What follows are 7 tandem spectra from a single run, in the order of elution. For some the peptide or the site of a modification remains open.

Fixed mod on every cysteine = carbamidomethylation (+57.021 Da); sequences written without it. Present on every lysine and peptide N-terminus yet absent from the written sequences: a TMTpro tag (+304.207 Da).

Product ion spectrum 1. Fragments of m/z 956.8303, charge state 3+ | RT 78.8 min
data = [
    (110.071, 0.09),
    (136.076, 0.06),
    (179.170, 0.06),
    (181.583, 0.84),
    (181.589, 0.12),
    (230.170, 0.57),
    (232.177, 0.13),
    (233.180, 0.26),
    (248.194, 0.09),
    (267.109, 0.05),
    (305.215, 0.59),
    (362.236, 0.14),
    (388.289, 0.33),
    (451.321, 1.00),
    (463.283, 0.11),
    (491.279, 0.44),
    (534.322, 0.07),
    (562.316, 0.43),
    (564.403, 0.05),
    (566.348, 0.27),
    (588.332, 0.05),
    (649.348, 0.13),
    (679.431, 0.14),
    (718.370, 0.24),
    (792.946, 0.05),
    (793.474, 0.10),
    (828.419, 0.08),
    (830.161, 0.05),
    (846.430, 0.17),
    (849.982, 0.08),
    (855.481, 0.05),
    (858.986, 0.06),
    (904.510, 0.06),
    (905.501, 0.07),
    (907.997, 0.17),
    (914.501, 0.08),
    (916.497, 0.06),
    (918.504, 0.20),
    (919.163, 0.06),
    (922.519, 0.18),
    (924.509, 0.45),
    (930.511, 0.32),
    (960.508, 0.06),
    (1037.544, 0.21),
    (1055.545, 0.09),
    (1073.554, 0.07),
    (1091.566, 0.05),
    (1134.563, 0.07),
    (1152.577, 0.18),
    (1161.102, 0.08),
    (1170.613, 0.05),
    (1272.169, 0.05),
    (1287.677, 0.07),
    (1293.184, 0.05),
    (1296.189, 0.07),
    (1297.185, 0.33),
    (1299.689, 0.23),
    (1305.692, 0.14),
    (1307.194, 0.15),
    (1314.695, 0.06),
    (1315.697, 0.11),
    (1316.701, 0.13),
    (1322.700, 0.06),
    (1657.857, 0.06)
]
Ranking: {"GEASS[Phospho]QLNLKDDENLDK": "very strong"}
Annotation: 451.321 -> y(1) | 566.348 -> y(2) | 679.431 -> y(3) | 793.474 -> y(4) | 922.519 -> y(5) | 1037.544 -> y(6) | 1152.577 -> y(7) | 792.946 -> y(8)^2 | 362.236 -> b(1) | 491.279 -> b(2) | 562.316 -> b(3) | 649.348 -> b(4) | 904.510 -> y(5)-H2O | 1134.563 -> y(7)-H2O | 718.370 -> b(5)-H3PO4 | 846.430 -> b(6)-H3PO4 | 1073.554 -> b(8)-H3PO4 | 463.283 -> a(2) | 534.322 -> a(3) | 305.215 -> whole tag

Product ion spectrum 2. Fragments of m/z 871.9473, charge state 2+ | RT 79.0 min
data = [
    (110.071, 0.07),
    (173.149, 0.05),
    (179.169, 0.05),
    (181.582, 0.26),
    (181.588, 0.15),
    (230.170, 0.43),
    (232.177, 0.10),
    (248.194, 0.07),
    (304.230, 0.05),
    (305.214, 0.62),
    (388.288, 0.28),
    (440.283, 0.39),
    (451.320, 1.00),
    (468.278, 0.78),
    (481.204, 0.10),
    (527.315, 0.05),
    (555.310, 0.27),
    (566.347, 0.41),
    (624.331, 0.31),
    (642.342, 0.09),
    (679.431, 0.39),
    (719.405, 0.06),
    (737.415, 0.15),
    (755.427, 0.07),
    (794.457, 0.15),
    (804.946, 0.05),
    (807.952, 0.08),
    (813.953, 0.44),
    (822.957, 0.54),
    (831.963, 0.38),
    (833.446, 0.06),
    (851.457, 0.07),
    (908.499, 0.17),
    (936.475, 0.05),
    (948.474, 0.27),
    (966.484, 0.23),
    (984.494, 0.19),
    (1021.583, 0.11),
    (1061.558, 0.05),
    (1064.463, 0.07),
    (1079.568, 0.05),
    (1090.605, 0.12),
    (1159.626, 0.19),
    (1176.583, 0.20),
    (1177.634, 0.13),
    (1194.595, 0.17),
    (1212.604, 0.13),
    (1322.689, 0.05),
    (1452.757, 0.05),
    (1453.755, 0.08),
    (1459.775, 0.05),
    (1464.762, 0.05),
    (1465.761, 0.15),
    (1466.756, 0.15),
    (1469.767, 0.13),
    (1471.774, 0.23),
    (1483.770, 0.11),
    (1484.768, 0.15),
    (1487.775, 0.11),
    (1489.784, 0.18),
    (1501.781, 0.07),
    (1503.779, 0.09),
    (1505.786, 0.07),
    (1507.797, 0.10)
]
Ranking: {"YSS[Phospho]LNDIDK": "very strong"}
Annotation: 451.320 -> y(1) | 566.347 -> y(2) | 679.431 -> y(3) | 794.457 -> y(4) | 908.499 -> y(5) | 1021.583 -> y(6) | 468.278 -> b(1) | 555.310 -> b(2) | 1064.463 -> b(6) | 1090.605 -> y(7)-H3PO4 | 1177.634 -> y(8)-H3PO4 | 624.331 -> b(3)-H3PO4 | 737.415 -> b(4)-H3PO4 | 851.457 -> b(5)-H3PO4 | 966.484 -> b(6)-H3PO4 | 1079.568 -> b(7)-H3PO4 | 1194.595 -> b(8)-H3PO4 | 440.283 -> a(1) | 527.315 -> a(2) | 822.957 -> parent-H3PO4^2 | 305.214 -> whole tag

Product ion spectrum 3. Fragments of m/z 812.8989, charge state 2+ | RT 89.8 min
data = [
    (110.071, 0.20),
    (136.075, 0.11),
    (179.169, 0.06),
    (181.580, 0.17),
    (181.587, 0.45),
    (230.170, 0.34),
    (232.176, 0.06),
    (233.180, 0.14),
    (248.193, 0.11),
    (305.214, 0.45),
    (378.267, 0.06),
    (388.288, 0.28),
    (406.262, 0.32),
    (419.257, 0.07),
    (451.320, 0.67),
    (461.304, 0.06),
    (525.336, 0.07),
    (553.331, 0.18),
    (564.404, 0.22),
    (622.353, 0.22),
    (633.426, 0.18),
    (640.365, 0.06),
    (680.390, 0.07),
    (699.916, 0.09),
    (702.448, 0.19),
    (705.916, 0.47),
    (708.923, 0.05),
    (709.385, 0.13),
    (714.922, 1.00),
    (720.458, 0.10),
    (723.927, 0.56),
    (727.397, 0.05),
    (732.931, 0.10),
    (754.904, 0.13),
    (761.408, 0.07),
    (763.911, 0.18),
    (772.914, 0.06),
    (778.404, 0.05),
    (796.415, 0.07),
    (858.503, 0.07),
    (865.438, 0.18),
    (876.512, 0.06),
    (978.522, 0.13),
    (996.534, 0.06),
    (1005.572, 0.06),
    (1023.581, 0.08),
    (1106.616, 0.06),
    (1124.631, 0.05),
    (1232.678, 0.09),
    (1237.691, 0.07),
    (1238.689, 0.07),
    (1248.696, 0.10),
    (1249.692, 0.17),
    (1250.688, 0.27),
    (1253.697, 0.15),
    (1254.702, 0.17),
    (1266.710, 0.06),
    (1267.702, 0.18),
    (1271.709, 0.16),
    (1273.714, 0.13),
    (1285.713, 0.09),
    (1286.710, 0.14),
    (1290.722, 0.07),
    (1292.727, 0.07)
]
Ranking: {"TFSS[Phospho]SS[Phospho]LK": "weak", "TFSSS[Phospho]S[Phospho]LK": "very weak", "TFS[Phospho]SSS[Phospho]LK": "very weak"}
Positional isomers that this scan does not fully resolve.
Annotation for the leading candidate: 451.320 -> y(1) | 564.404 -> y(2) | 406.262 -> b(1) | 553.331 -> b(2) | 640.365 -> b(3) | 633.426 -> y(3)-H3PO4 | 720.458 -> y(4)-H3PO4 | 622.353 -> b(3)-H2O | 709.385 -> b(4)-H3PO4 | 796.415 -> b(5)-H3PO4 | 378.267 -> a(1) | 525.336 -> a(2) | 763.911 -> parent-H3PO4^2 | 305.214 -> whole tag

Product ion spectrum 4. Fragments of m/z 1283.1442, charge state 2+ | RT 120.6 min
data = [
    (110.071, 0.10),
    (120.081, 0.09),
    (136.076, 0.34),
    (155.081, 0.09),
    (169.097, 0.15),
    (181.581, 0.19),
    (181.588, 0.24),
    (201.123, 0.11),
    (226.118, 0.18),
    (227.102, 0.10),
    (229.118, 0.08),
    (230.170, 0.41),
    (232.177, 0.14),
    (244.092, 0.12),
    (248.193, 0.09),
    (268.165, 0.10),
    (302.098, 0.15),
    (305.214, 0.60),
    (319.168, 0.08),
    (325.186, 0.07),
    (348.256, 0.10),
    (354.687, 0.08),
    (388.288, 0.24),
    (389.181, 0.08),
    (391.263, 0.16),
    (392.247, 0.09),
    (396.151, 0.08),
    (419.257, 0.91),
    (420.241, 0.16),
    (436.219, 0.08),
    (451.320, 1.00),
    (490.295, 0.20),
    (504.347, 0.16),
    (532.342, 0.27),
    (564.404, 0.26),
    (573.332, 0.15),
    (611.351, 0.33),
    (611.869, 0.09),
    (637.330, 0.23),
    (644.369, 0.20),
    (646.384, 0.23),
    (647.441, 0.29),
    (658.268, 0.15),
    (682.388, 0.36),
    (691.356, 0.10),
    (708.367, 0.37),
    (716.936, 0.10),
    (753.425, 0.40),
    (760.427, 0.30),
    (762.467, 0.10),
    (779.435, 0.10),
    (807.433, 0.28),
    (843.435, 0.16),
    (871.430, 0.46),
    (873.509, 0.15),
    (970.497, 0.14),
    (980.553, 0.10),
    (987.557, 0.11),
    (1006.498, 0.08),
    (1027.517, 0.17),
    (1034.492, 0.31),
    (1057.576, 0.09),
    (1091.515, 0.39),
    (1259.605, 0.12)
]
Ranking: {"NINNLNS[Phospho]LDDLEDM[Oxidation]IK": "very strong"}
Annotation: 451.320 -> y(1) | 564.404 -> y(2) | 419.257 -> b(1) | 532.342 -> b(2) | 646.384 -> b(3) | 760.427 -> b(4) | 873.509 -> b(5) | 987.557 -> b(6) | 647.441 -> y(3)-CH4SO | 762.467 -> y(4)-CH4SO | 391.263 -> a(1) | 504.347 -> a(2) | 305.214 -> whole tag

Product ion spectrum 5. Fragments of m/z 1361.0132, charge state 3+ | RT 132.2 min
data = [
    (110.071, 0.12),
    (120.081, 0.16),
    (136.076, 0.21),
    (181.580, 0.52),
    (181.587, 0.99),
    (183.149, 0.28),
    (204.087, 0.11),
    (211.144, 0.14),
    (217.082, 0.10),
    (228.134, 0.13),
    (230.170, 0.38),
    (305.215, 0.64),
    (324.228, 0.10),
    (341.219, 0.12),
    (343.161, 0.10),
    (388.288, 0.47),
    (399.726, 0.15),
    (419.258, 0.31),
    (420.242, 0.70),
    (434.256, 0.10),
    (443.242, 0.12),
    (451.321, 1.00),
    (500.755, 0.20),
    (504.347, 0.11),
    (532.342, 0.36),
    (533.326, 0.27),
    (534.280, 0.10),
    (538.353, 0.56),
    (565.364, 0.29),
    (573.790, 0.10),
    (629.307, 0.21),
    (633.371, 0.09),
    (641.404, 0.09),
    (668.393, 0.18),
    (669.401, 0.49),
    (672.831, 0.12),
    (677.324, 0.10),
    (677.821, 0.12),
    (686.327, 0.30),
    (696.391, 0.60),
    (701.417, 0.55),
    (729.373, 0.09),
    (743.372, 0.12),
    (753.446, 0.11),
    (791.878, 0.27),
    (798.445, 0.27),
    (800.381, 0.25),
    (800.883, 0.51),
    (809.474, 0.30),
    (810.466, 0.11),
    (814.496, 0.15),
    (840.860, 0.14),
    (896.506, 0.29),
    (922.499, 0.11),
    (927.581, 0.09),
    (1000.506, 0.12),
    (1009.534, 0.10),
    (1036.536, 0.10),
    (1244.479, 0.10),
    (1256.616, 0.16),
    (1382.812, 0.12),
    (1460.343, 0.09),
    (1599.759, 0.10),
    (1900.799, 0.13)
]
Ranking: {"NLHESDEQNIDILT[Phospho]DEPILLNLNNEGSTNK": "strong"}
Annotation: 451.321 -> y(1) | 565.364 -> y(2) | 753.446 -> y(4) | 810.466 -> y(5) | 419.258 -> b(1) | 532.342 -> b(2) | 669.401 -> b(3) | 798.445 -> b(4) | 399.726 -> b(4)^2 | 443.242 -> b(5)^2 | 1000.506 -> b(6) | 500.755 -> b(6)^2 | 629.307 -> b(8)^2 | 686.327 -> b(9)^2 | 1599.759 -> b(11) | 800.381 -> b(11)^2 | 677.324 -> b(9)-H2O^2 | 677.821 -> b(9)-NH3^2 | 791.878 -> b(11)-NH3^2 | 504.347 -> a(2) | 641.404 -> a(3) | 324.228 -> int. PIL | 341.219 -> int. LLN | 343.161 -> int. NID | 110.071 -> imm(H) | 305.215 -> whole tag

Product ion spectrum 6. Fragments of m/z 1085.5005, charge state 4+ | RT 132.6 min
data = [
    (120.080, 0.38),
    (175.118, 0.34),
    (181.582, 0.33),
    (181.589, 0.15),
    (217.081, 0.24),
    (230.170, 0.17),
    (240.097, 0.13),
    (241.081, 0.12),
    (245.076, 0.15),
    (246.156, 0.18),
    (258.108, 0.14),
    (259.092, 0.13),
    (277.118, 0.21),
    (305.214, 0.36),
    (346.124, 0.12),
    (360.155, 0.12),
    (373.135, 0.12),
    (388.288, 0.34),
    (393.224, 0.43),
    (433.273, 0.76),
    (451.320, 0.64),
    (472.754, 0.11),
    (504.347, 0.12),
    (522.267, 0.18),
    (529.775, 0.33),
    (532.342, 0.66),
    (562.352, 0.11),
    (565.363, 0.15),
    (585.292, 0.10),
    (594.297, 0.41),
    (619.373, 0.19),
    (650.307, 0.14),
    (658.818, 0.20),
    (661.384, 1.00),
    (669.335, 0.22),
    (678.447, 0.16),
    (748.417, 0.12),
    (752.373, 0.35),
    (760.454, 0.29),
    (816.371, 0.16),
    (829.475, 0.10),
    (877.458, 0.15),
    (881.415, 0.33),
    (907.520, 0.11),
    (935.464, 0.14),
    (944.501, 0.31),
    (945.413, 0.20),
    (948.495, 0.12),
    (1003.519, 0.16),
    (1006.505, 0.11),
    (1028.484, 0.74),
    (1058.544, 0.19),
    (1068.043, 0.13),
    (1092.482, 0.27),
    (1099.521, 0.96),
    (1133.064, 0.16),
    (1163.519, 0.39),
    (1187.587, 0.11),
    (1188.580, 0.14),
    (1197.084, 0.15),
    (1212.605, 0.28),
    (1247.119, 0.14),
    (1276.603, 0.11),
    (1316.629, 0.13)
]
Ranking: {"QVEVS[Phospho]DNEEAADKEEEVTDEQLAFEM[Oxidation]FEFAR": "very strong"}
Annotation: 175.118 -> y(1) | 246.156 -> y(2) | 393.224 -> y(3) | 522.267 -> y(4) | 669.335 -> y(5) | 816.371 -> y(6) | 945.413 -> y(7) | 1092.482 -> y(8) | 1163.519 -> y(9) | 1276.603 -> y(10) | 433.273 -> b(1) | 532.342 -> b(2) | 661.384 -> b(3) | 760.454 -> b(4) | 752.373 -> y(6)-CH4SO | 881.415 -> y(7)-CH4SO | 1028.484 -> y(8)-CH4SO | 1099.521 -> y(9)-CH4SO | 1212.605 -> y(10)-CH4SO | 829.475 -> b(5)-H3PO4 | 944.501 -> b(6)-H3PO4 | 1058.544 -> b(7)-H3PO4 | 1187.587 -> b(8)-H3PO4 | 1316.629 -> b(9)-H3PO4 | 1003.519 -> b(13)-H3PO4^2 | 1068.043 -> b(14)-H3PO4^2 | 1197.084 -> b(16)-H3PO4^2 | 504.347 -> a(2) | 217.081 -> int. TD | 240.097 -> int. EQ-H2O | 241.081 -> int. EE-H2O | 245.076 -> int. DE | 258.108 -> int. EQ | 259.092 -> int. EE | 277.118 -> int. FE | 346.124 -> int. TDE | 373.135 -> int. NEE | 562.352 -> int. KE | 619.373 -> int. ADK | 748.417 -> int. ADKE | 120.080 -> imm(F) | 305.214 -> whole tag | 1188.580 -> b(8)-H3PO4 13C

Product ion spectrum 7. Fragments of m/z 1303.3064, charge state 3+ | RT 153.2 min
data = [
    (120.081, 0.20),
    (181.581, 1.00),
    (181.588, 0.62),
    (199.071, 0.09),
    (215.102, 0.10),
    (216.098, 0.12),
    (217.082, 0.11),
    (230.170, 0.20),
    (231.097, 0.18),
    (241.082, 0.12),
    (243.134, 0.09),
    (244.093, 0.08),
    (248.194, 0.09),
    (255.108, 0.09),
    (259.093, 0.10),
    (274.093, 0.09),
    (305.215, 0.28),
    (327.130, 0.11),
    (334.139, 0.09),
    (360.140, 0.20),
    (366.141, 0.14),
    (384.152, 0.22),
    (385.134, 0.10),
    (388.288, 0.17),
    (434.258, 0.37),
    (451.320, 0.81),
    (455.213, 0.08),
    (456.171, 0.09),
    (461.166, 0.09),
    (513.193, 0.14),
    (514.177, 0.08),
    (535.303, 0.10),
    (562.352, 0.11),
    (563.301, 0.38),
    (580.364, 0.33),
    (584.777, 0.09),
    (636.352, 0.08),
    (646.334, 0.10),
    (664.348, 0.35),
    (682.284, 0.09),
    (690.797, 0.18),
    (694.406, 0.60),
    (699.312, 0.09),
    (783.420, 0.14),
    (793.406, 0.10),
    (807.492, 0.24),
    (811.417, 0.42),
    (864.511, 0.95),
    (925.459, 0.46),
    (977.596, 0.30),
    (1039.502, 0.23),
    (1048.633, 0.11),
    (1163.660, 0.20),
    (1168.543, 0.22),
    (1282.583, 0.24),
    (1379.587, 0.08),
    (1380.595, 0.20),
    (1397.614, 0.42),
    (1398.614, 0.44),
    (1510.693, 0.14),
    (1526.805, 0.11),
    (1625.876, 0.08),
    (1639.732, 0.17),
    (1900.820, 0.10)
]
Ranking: {"EETFNNENDIEGNTEEIVDTFDALGLNEK": "very strong"}
Annotation: 451.320 -> y(1) | 580.364 -> y(2) | 694.406 -> y(3) | 807.492 -> y(4) | 864.511 -> y(5) | 977.596 -> y(6) | 1048.633 -> y(7) | 1163.660 -> y(8) | 1526.805 -> y(11) | 1625.876 -> y(12) | 434.258 -> b(1) | 563.301 -> b(2) | 664.348 -> b(3) | 811.417 -> b(4) | 925.459 -> b(5) | 1039.502 -> b(6) | 1168.543 -> b(7) | 1282.583 -> b(8) | 1397.614 -> b(9) | 1510.693 -> b(10) | 1639.732 -> b(11) | 562.352 -> y(2)-H2O | 646.334 -> b(3)-H2O | 793.406 -> b(4)-H2O | 1380.595 -> b(9)-NH3 | 535.303 -> a(2) | 636.352 -> a(3) | 783.420 -> a(4) | 199.071 -> int. DT-H2O | 215.102 -> int. VD | 216.098 -> int. NT | 217.082 -> int. DT | 231.097 -> int. ET | 241.082 -> int. EE-H2O | 243.134 -> int. IE | 244.093 -> int. NE | 259.093 -> int. EE | 334.139 -> int. FDA | 360.140 -> int. TEE | 120.081 -> imm(F) | 305.215 -> whole tag | 1398.614 -> b(9) 13C

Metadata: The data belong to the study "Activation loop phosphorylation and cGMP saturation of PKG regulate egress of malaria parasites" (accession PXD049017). Organism(s): Plasmodium falciparum 3D7. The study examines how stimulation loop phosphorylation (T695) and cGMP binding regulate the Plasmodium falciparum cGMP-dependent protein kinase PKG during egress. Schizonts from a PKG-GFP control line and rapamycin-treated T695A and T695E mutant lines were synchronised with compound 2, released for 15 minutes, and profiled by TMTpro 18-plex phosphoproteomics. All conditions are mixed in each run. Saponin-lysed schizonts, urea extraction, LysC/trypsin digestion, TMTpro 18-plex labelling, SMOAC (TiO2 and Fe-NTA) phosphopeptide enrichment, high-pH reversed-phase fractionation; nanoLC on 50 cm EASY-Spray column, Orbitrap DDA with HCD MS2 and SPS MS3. Conditions of this sample: strain: 3D7; material: schizonts; treatment: compound 2 for 2 h then washout for 15 min; extract: phosphopeptides (SMOAC TiO2 and Fe-NTA), high pH reversed-phase fraction; tmt mix: PKG-GFP control, pkg T695A and pkg T695E lines (rapamycin treated), 3 biological x 2 technical replicates; fraction: 4. Digestion enzyme: trypsin. The instrument was Orbitrap Eclipse, and the fragmentation method was HCD.